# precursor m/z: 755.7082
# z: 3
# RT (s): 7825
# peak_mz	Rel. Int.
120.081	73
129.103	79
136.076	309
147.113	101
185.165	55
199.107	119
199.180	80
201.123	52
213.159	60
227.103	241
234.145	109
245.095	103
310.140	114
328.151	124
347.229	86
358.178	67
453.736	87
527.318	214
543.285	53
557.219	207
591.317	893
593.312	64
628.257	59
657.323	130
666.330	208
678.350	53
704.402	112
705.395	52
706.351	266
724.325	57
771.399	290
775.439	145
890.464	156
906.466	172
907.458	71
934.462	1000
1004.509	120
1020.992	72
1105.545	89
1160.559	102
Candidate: LDVRDTAYPETNDAIPM(+15.99)ISK
P(correct): 0.99
Modified residues: oxidation on M17; Molecular formula: C97H157N25O35S; Calculated mass: 2264.0995 Da; Matched intensity: 82%; From protein: Structural maintenance of chromosomes protein 3 (SMC3, Q9UQE7); Location: 593-612; Precursor neutral mass: 2264.103 Da; Stretches of unproven order: L1-A7, P9-E10, P16-M17
Peaks accounted for: 147.113 y1 | 234.145 y2 | 347.229 y3 | 591.317 y5 | 704.402 y6 | 775.439 y7 | 890.464 y8 | 1004.509 y9 | 666.330 y12²⁺ | 771.399 b7 | 934.462 b8 | 1160.559 b10 | 129.103 y1-H2O | 527.318 y5-CH4SO | 657.323 y12-H2O²⁺ | 201.123 a2 | 906.466 a8 | 199.107 internal PE-CO | 227.103 internal PE | 245.095 internal PM(+15.99) | 310.140 internal PET-H2O | 328.151 internal PET | 358.178 internal IPM(+15.99) | 557.219 internal PETND | 628.257 internal PETNDA | 136.076 imm Y

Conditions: The analysed material came from Homo sapiens. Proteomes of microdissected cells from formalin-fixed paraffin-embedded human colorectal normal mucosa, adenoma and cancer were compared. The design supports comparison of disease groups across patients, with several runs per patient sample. The sample: material: colorectal tissue, microdissected cells (FFPE); clinical group: adenoma. Digest: trypsin. Dissociation method: HCD.